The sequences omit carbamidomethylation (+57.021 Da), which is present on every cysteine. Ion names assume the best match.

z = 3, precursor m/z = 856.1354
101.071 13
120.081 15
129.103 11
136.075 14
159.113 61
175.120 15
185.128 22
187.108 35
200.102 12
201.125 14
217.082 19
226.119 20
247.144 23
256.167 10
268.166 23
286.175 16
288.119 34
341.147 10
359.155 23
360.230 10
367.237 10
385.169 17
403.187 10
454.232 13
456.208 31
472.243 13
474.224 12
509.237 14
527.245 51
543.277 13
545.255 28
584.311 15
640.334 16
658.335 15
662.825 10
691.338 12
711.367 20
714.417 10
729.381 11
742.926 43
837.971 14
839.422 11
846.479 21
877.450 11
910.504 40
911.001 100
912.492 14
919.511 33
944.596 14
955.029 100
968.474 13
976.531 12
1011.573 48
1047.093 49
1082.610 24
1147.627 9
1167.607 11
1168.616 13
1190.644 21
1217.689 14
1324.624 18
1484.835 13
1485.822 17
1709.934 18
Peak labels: imm. Q at 101.071 | a2 at 159.113 | y1 at 175.120 | internal AL at 185.128 | b2 at 187.108 | internal AQ at 200.102 | internal SL at 201.125 | internal SE at 217.082 | internal QP at 226.119 | internal AAL at 256.167 | internal GPL at 268.166 | internal SEA at 288.119 | internal SEAA at 359.155 | b4-H2O at 385.169 | b4 at 403.187 | b5-H2O at 456.208 | b5 at 474.224 | b6-H2O at 527.245 | b6 at 545.255 | b7-H2O at 640.334 | b7 at 658.335 | b8-H2O at 711.367 | y13++ at 714.417 | b8 at 729.381 | y14++ at 742.926 | b9-H2O at 839.422 | y16-H2O++ at 846.479 | y17-H2O++ at 910.504 | y17-NH3++ at 911.001 | y17++ at 919.511 | y8 at 944.596 | y18++ at 955.029 | y19++ at 1011.573 | y20++ at 1047.093 | y21++ at 1082.610 | y23++ at 1190.644 | y11 at 1217.689 | y14 at 1484.835 | y16 at 1709.934
ID: SVSEAALAQPQGPLGTDSLKNLTLR
Probability correct: 99%
Competing matches: none close
Modified residues: none
Monoisotopic mass: 2565.3762 Da
Mass error: +3.2 ppm
Bonds covered: 12 of 24
From protein: Hormone-sensitive lipase (LIPE, Q05469)
Residues: 853-877
Precursor neutral mass: 2565.384 Da

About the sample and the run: Biological source: Homo sapiens. Sample details: material: breast tumour tissue (FFPE) spiked with super-SILAC mix. The protease used was trypsin. Which fragmentation method? HCD.